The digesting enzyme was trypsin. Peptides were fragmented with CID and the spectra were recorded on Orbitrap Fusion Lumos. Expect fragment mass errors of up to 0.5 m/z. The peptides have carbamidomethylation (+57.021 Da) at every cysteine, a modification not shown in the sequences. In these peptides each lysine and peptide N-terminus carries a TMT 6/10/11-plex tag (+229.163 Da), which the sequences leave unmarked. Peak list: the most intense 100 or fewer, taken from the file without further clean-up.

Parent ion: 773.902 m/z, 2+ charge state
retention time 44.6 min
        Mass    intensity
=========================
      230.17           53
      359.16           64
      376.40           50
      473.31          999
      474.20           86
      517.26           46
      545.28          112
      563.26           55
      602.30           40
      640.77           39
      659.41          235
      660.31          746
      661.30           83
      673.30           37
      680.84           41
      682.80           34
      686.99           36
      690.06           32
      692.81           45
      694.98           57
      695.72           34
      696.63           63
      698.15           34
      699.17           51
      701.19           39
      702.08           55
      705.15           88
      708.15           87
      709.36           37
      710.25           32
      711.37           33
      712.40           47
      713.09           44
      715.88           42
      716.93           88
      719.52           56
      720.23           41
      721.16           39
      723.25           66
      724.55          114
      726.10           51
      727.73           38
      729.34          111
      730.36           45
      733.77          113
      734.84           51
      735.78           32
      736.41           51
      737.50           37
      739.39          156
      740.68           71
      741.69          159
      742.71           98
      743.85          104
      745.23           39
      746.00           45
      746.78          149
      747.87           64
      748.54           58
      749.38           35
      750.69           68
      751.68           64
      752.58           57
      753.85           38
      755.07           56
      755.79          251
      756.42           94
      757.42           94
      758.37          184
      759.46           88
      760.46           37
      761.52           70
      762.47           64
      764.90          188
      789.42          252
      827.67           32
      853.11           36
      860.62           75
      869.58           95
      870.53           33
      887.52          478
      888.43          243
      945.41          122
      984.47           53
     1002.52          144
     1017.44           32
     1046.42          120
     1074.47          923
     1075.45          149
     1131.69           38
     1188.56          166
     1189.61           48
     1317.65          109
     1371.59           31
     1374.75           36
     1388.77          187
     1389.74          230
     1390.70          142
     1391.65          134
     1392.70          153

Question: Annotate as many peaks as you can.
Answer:
359.16	b1
376.40	y1
473.31	y2
474.20	y2 M+1
517.26	a3
545.28	b3
602.30	y3
659.41	y4
660.31	b4
661.30	b4 M+1
758.37	y5
759.46	y5 M+1
764.90	precursor-H2O²⁺
789.42	b5
869.58	y6-H2O
887.52	y6
888.43	b6
945.41	b7
984.47	y7-H2O
1002.52	y7
1074.47	b8
1075.45	b8 M+1
1131.69	y8
1188.56	y9
1189.61	y9 M+1

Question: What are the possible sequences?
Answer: EGEDEVGEPK (prob. 99%)

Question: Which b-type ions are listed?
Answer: b1, b3, b4, b5, b6, b7 and b8.

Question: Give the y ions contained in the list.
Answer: y1, y2, y3, y4, y5, y6, y7, y8 and y9.

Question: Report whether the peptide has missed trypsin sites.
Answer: No missed cleavages.

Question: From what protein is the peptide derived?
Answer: Protein RRP5 homolog (Pdcd11, Q6NS46), residues 1498 to 1507.